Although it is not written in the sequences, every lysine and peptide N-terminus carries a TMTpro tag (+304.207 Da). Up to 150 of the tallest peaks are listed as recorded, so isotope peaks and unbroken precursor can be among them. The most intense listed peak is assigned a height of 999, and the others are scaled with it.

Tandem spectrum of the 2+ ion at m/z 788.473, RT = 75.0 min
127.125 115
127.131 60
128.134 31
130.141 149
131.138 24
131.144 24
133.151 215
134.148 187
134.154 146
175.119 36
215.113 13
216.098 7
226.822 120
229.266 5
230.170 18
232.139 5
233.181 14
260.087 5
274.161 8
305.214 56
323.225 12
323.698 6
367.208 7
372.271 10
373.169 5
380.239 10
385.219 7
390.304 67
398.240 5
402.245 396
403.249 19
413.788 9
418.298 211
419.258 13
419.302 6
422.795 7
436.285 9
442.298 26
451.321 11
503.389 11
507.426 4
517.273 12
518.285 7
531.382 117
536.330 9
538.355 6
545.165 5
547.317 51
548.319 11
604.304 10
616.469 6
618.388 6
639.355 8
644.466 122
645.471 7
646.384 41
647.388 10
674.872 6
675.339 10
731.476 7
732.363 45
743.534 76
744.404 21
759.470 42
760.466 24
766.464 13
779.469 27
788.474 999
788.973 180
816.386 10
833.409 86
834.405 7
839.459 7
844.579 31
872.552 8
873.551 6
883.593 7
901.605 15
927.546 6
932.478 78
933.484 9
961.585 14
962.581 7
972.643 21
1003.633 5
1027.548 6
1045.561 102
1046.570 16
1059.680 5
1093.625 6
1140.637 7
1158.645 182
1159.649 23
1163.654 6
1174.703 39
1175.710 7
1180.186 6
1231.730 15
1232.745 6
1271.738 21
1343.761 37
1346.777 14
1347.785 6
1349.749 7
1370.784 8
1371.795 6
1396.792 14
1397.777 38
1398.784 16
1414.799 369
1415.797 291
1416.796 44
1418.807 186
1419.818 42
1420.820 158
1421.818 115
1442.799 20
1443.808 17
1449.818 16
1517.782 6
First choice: IILVTGASDGIGR - 0.99
Mods: only the fixed ones
Theoretical neutral mass: 1574.9316 Da
Bonds covered: 12 of 12
Observed mass: 1574.931 Da
Assigned peaks: 127.125 reporter ion | 127.131 reporter ion | 128.134 reporter ion | 130.141 reporter ion | 131.138 reporter ion | 131.144 reporter ion | 133.151 reporter ion | 134.148 reporter ion | 134.154 reporter ion | 175.119 y_1 | 215.113 y_2-NH3 | 216.098 internal GAS | 232.139 y_2 | 260.087 internal SDG | 305.214 intact tag | 373.169 internal SDGI | 385.219 y_4-NH3 | 390.304 a_1 | 402.245 y_4 | 403.249 y_4 iso1 | 418.298 b_1 | 419.302 b_1 iso1 | 503.389 a_2 | 517.273 y_5 | 531.382 b_2 | 604.304 y_6 | 616.469 a_3 | 644.466 b_3 | 645.471 b_3 iso1 | 675.339 y_7 | 732.363 y_8 | 743.534 b_4 | 779.469 precursor-H2O^2 | 788.474 precursor^2 | 788.973 precursor^2 iso1 | 816.386 y_9-NH3 | 833.409 y_9 | 834.405 y_9 iso1 | 844.579 b_5 | 883.593 b_6-H2O | 901.605 b_6 | 932.478 y_10 | 933.484 y_10 iso1 | 972.643 b_7 | 1027.548 y_11-H2O | 1045.561 y_11 | 1046.570 y_11 iso1 | 1059.680 b_8 | 1140.637 y_12-H2O | 1158.645 y_12 | 1159.649 y_12 iso1 | 1174.703 b_9 | 1175.710 b_9 iso1 | 1231.730 b_10

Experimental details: Protease: trypsin. The instrument was Orbitrap Fusion Lumos.